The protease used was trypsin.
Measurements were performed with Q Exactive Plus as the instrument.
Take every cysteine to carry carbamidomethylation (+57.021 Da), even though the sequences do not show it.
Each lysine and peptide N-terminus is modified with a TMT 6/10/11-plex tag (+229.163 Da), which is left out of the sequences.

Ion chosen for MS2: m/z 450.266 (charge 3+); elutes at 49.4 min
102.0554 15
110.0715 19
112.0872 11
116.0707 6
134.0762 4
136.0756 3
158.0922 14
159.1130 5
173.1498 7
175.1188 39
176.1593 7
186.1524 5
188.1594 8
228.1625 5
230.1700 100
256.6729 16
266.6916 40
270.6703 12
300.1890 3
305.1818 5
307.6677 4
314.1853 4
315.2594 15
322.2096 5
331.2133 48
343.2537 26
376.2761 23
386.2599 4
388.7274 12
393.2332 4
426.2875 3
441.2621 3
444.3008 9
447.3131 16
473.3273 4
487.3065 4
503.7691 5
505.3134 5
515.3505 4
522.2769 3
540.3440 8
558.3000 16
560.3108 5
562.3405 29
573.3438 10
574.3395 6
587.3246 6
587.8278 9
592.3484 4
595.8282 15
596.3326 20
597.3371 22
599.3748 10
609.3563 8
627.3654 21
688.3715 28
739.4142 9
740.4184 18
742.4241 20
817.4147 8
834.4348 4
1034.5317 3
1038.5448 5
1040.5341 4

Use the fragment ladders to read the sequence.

Precursor record: m/z 450.266 | charge 3+ | neutral mass 1347.776 Da.

We read the b series from the N-terminus, starting from a proton (1.007):
b1 343.2537: +342.2464 = L/I with the terminal +229.16
b2 444.3008: +101.0471 = T
b3 573.3438: +129.0430 = E
b4 688.3715: +115.0277 = D
b5 817.4147: +129.0432 = E
Delta (MH+ - H2O - last b): 513.36 = a gap that fits K(+229.16) + R (order open)

The steps fix LTEDE[gap 513.36], where a mass stands for residues that they leave open. Leu and Ile weigh the same, so both are written L.

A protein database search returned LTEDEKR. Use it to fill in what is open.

513.36 Da is K[TMT6plex]R, whose residues add up to 513.359.
The whole peptide comes to 1347.776 Da, against 1347.776 measured.

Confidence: firm
Fragment annotation: y1 (175.12), y2(2+) (266.69), y3(2+) (331.21), y4(2+) (388.73), y6(2+) (503.77), b1 (343.25), b2 (444.30), b3 (573.34), b4 (688.37), b5 (817.41), y1-NH3 (158.09), y2-NH3 (515.35), y3-H2O(2+) (322.21), b2-H2O (426.29), a1 (315.26), Imm-E (102.06), Imm-R-NH3 (112.09), tag ion (230.17)